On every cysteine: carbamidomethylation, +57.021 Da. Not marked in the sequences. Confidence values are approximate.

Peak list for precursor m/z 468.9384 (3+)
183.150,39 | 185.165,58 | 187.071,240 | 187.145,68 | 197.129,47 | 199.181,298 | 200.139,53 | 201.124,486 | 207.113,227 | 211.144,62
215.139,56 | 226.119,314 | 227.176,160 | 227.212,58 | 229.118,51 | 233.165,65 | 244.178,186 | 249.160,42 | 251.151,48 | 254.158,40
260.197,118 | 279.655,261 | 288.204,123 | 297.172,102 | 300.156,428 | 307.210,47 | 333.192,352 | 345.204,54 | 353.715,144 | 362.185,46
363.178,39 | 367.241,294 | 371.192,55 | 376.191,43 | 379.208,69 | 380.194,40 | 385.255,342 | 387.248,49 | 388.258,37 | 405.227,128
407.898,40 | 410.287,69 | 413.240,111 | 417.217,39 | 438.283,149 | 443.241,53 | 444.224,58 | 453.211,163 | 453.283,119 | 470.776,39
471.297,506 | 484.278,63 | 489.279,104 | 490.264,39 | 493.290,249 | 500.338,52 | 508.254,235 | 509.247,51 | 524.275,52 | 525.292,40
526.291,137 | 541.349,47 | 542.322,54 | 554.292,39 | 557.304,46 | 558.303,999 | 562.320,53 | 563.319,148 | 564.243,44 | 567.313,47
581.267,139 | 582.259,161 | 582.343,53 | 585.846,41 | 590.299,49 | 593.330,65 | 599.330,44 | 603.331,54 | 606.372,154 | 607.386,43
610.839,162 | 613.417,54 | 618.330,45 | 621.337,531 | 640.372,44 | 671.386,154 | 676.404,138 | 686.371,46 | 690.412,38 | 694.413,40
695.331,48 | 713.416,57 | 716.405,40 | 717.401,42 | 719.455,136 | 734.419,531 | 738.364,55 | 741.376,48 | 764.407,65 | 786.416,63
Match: LQHELIIPQWK (0.99)
Molecular formula: C67H105N17O16
Calculated mass: 1403.7925 Da
Mass error: +0.6 ppm
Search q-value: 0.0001
Protein's organism: Homo sapiens
Measured neutral mass: 1403.793 Da
Stretches of unproven order: L1-H3, P8-Q9, W10-K11
Fragment annotation: 279.655 [y4^2+]; 333.192 [y2]; 362.185 [b3-NH3]; 379.208 [b3]; 380.194 [HEL internal]; 443.241 [y3-H2O]; 444.224 [y3-NH3]; 508.254 [b4]; 558.303 [y4]; 603.331 [b5-H2O]; 621.337 [b5]; 671.386 [y5]; 716.405 [b6-H2O]; 717.401 [b6-NH3]; 734.419 [b6]

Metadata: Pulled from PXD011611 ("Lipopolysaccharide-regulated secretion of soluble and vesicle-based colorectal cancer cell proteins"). Sample species: Homo sapiens. Recorded for this sample: health: colorectal cancer. Proteolysis: trypsin. Run on Q Exactive, fragmented with HCD.